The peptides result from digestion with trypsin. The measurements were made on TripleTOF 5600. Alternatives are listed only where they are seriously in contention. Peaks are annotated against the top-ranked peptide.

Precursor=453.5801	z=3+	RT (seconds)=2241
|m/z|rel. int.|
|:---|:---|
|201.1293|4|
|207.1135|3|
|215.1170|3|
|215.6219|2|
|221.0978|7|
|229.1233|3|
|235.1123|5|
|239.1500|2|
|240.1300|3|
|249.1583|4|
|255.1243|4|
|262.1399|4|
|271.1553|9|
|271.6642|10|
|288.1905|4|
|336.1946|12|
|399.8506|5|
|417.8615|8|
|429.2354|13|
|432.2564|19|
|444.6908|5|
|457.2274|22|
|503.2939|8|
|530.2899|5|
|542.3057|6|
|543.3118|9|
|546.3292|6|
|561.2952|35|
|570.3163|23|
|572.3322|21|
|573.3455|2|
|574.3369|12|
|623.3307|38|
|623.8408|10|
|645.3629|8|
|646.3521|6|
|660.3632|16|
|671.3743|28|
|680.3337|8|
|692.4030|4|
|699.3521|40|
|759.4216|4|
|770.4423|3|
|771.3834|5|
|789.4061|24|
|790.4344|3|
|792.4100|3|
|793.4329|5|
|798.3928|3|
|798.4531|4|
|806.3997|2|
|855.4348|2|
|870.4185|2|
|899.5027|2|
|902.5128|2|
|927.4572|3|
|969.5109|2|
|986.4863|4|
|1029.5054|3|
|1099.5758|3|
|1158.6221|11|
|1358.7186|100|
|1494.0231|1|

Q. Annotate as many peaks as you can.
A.
y3+ 432.2564
y4+ 561.2952
y5+ 660.3632
y6+ 789.4061
b2+ 271.1553
b3+ 457.2274
b3++ 229.1233
b4+ 570.3163
b5+ 699.3521
b7+ 927.4572
y6-H2O+ 771.3834
a3+ 429.2354
p+ 1358.7186

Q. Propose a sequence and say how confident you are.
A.
* RNWLEVEKER, 0.99